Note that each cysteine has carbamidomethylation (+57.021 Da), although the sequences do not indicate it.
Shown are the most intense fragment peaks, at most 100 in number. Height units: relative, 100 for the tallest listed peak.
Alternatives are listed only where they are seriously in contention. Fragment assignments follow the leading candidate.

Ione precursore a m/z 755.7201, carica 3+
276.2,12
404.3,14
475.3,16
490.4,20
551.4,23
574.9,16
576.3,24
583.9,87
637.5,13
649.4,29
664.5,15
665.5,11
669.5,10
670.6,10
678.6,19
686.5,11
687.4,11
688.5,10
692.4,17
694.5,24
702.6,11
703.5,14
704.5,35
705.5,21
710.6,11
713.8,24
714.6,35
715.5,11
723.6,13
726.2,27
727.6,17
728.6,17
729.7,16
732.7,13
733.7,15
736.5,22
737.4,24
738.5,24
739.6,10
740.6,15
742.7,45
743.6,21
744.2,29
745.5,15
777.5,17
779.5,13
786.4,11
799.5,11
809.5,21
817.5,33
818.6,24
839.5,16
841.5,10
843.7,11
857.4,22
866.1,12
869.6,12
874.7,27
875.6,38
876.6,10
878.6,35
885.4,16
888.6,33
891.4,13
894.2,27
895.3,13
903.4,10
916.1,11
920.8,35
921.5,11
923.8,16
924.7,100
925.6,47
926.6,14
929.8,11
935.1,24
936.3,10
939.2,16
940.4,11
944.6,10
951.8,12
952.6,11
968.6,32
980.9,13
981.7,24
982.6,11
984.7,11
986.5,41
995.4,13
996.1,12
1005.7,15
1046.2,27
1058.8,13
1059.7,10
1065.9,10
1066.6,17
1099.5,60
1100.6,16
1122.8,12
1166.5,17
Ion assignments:
583.9: y10 2+
1099.5: b10
986.5: b18-H2O 2+
878.6: y15 2+
888.6: b16 2+
968.6: b9
649.4: y11 2+
726.2: b7
1046.2: b19 2+
713.8: y12 2+
935.1: y16 2+
694.5: y6
809.5: y7
490.4: y4
1166.5: y10
839.5: b8
939.2: b17 2+
1100.6: b10 M+1
276.2: y2
984.7: y17 2+
940.4: y8
786.4: b14 2+
Assignment: IALVLTDLEMPEMDGFTLTR - 0.99
Modified residues: none
Chemical formula: C100H165N23O32S2
Monoisotopic mass: 2264.1432 Da
Error: -2.1 ppm
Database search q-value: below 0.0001
Observed mass: 2264.138 Da
Order not fixed by the main ion series: I1-L3, T6-D7, P11-E12, G15-F16

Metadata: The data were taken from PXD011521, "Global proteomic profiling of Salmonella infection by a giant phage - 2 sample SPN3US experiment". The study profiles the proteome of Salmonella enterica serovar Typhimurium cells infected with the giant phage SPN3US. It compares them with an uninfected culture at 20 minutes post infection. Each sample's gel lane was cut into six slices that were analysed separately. Proteins were subjected to digestion with trypsin. Tandem mass spectra were obtained on LTQ Orbitrap Velos. Fragment tolerance: 0.5 m/z.